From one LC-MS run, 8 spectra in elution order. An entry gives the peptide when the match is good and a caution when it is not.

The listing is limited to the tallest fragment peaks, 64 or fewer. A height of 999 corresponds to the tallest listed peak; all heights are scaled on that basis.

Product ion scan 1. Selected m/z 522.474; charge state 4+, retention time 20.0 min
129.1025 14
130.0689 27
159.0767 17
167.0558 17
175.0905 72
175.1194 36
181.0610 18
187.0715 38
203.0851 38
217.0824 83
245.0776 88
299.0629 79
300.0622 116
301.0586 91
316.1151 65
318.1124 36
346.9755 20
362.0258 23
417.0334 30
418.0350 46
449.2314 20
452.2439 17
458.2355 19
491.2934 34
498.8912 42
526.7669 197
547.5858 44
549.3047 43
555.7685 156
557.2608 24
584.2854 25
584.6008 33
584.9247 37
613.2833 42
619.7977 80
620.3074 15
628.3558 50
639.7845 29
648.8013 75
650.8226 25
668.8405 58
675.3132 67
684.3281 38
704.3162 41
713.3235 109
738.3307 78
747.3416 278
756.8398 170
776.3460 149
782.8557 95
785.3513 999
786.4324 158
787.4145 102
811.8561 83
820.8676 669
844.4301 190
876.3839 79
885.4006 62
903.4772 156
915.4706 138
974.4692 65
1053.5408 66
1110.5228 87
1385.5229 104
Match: not identified

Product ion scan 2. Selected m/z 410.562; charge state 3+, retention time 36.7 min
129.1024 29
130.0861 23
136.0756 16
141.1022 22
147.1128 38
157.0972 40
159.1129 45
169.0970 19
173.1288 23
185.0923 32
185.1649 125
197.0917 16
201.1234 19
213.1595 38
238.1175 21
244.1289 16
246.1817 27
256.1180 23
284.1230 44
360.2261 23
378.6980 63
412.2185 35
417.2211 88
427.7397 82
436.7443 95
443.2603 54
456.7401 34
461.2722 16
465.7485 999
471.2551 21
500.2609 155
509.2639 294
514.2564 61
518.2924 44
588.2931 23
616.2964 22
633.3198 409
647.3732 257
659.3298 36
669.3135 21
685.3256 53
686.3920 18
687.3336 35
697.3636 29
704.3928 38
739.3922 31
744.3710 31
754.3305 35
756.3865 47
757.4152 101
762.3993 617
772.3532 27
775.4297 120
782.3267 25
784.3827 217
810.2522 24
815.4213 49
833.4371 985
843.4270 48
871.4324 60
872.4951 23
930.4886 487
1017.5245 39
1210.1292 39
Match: VLSPADK(+58.01)TNVK (0.75)
Peak identities:
ion	m/z
y1-H2O	129.1024
y1-NH3	130.0861
PA-CO internal	141.1022
y1	147.1128
SP-CO internal	157.0972
PA internal	169.0970
LS-CO internal	173.1288
SP internal	185.0923
a2	185.1649
LS internal	201.1234
b2	213.1595
y2	246.1817
PAD internal	284.1230
y3	360.2261
y7++	417.2211
y4-H2O	443.2603
y8-H2O++	456.7401
y4	461.2722
y8++	465.7485
y9-H2O++	500.2609
y9++	509.2639
y5	647.3732
y6	762.3993
y7-H2O	815.4213
y7	833.4371
y8	930.4886
y9	1017.5245

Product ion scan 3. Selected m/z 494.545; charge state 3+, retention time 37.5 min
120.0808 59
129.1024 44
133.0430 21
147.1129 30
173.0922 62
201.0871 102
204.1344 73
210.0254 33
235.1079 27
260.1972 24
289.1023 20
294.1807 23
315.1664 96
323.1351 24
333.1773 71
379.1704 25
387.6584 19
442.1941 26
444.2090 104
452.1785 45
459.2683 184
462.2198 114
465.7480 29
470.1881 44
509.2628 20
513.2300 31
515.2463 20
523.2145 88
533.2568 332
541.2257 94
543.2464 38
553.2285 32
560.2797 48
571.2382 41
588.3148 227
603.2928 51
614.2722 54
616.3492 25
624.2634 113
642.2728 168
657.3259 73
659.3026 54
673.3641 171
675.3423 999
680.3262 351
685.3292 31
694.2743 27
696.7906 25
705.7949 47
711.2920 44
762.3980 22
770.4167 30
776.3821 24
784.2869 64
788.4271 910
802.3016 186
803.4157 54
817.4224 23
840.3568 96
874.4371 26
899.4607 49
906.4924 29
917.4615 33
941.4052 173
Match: AD(-18.01)DKETC(+57.02)FAEEGK (0.40) / ADD(-18.01)KETC(+57.02)FAEEGK (0.40) / ADDKE(-18.01)TC(+57.02)FAEEGK (0.10)
Too few site-determining ions to place the modification firmly.
Protein: Albumin (ALB, P02768)
Peak identities for the first candidate:
ion	m/z
F immonium	120.0808
y1-H2O	129.1024
C(cam) immonium	133.0430
y1	147.1129
y2	204.1344
y3-H2O	315.1664
y3	333.1773
y4-H2O	444.2090
y4	462.2198
D(-18.01)DKE internal	470.1881
a5	513.2300
y5-H2O	515.2463
b5-H2O	523.2145
y5	533.2568
b5	541.2257
b6-H2O	624.2634
b6	642.2728
y6	680.3262
y12-H2O++	696.7906
y12++	705.7949
b7-H2O	784.2869
b7	802.3016
y7	840.3568
y8	941.4052

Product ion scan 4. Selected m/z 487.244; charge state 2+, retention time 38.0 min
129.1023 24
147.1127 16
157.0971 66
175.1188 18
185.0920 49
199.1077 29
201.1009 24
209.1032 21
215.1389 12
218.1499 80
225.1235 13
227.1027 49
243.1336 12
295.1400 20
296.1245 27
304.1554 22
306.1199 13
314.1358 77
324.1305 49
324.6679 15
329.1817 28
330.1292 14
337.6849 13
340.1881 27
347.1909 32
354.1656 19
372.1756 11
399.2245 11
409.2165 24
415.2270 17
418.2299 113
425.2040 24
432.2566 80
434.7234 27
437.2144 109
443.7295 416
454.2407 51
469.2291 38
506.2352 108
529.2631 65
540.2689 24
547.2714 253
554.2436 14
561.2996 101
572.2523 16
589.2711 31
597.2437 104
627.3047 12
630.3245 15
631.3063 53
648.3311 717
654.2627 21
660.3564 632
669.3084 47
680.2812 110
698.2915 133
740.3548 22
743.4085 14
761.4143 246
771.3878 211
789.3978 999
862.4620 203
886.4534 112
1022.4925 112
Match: SPELQ(+0.98)AEAK (0.99)
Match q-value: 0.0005 | Protein: Apolipoprotein A-II (APOA2, P02652)
Peak identities:
ion	m/z
y1-H2O	129.1023
y1	147.1127
a2	157.0971
b2	185.0920
PE-CO internal	199.1077
EL-CO internal	215.1389
y2	218.1499
EL-H2O internal	225.1235
PE internal	227.1027
EL internal	243.1336
b3-H2O	296.1245
b3	314.1358
y3-H2O	329.1817
Q(+0.98)AE internal	330.1292
PEL internal	340.1881
y3	347.1909
ELQ(+0.98)-H2O internal	354.1656
ELQ(+0.98) internal	372.1756
y4	418.2299
y8-H2O++	434.7234
y8++	443.7295
PELQ(+0.98) internal	469.2291
y5-H2O	529.2631
PELQ(+0.98)A internal	540.2689
y5	547.2714
b6	627.3047
y6	660.3564
PELQ(+0.98)AE internal	669.3084
y7-H2O	771.3878
y7	789.3978
y8	886.4534

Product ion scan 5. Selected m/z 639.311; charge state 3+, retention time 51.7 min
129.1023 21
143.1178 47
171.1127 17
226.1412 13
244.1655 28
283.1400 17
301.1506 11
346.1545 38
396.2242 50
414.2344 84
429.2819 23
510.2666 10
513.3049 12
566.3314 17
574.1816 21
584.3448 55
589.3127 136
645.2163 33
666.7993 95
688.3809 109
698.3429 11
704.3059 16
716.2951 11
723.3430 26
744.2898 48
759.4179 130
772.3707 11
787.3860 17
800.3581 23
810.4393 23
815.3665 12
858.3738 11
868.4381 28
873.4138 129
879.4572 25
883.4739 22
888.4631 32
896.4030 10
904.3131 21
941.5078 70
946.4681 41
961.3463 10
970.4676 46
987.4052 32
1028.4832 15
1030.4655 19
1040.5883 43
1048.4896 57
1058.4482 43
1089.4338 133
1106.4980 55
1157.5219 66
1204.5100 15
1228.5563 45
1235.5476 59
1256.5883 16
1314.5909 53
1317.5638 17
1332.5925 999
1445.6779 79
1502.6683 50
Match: not identified

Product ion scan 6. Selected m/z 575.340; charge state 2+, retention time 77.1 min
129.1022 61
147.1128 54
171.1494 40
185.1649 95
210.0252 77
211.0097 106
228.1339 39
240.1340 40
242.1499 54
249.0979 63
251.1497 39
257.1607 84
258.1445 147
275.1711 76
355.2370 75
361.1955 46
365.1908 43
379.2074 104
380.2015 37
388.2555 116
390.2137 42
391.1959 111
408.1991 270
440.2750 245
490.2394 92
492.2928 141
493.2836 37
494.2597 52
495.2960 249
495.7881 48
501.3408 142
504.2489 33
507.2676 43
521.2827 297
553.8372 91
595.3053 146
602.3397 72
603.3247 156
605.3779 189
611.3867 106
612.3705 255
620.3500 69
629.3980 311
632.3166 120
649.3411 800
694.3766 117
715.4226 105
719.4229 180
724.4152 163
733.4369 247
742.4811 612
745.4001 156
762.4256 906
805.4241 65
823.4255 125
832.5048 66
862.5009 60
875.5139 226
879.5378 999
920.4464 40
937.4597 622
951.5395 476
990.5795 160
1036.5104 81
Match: (+43.01)-VQHIQLLQK (0.90)
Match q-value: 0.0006 | Protein: Fibrinogen alpha chain (FGA, P02671)
Peak identities:
ion	m/z
y1-H2O	129.1022
y1	147.1128
IQ internal	242.1499
HI internal	251.1497
y2-H2O	257.1607
y2-NH3	258.1445
y2	275.1711
IQL internal	355.2370
QHI internal	379.2074
a3	380.2015
y3	388.2555
b3	408.1991
y7++	440.2750
HIQL internal	492.2928
b8-H2O++	493.2836
y8-NH3++	495.7881
y4	501.3408
QHIQ internal	507.2676
b4	521.2827
y5-NH3	612.3705
y5	629.3980
b5-NH3	632.3166
b5	649.3411
y6	742.4811
b6-NH3	745.4001
b6	762.4256
b7	875.5139
y7	879.5378
y8-NH3	990.5795

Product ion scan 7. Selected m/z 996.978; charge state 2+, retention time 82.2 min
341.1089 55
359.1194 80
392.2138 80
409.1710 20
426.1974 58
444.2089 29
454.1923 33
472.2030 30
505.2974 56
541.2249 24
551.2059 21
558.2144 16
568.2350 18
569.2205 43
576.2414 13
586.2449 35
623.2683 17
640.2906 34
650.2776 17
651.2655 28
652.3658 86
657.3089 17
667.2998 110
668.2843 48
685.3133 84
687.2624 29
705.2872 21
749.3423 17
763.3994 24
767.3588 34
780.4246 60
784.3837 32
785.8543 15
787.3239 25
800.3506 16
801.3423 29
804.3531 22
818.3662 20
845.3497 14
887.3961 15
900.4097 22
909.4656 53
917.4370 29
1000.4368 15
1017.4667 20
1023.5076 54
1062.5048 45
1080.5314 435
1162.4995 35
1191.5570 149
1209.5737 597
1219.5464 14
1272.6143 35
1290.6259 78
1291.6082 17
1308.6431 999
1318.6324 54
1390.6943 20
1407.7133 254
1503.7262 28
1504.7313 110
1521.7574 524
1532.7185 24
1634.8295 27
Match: EDNINVVEGNEQFISASK (0.99)
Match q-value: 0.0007 | Protein: Serine protease 1 (PRSS1, P00760)
Peak identities:
ion	m/z
b3-H2O	341.1089
b3	359.1194
y4	392.2138
a4	444.2089
b4-H2O	454.1923
b4	472.2030
y5	505.2974
b5-H2O	568.2350
b5-NH3	569.2205
b5	586.2449
y6	652.3658
b6-H2O	667.2998
b6-NH3	668.2843
b6	685.3133
y7-NH3	763.3994
b7-NH3	767.3588
y7	780.4246
b7	784.3837
y8	909.4656
y9	1023.5076
y10	1080.5314
y11-H2O	1191.5570
y11	1209.5737
y12-H2O	1290.6259
y12-NH3	1291.6082
y12	1308.6431
y13-NH3	1390.6943
y13	1407.7133
y14-NH3	1504.7313
y14	1521.7574
y15	1634.8295

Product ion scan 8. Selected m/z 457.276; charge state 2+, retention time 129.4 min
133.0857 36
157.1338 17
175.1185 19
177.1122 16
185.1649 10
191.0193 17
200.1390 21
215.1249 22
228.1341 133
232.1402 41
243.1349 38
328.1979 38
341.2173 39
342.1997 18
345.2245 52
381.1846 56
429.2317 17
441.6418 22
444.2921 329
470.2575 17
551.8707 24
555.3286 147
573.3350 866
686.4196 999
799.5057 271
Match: (+43.01)-ALLEVLGR (0.85)
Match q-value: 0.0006 | Protein: Hydroxyacylglutathione hydrolase, mitochondrial (HAGH, Q16775)
Peak identities:
ion	m/z
y1	175.1185
a2	200.1390
b2	228.1341
y2	232.1402
LE internal	243.1349
y3-NH3	328.1979
b3	341.2173
LEV internal	342.1997
y3	345.2245
y4	444.2921
b4	470.2575
y5-H2O	555.3286
y5	573.3350
y6	686.4196
y7	799.5057

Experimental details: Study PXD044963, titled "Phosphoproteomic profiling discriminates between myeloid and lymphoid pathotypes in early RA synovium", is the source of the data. The sample was obtained from Homo sapiens. Sample conditions: material: synovial tissue biopsy; clinical group: rheumatoid arthritis, myeloid pathotype; treatment: none (treatment-naive); extract: total proteome. The digest was prepared with trypsin. Measurements were performed with Q Exactive as the instrument.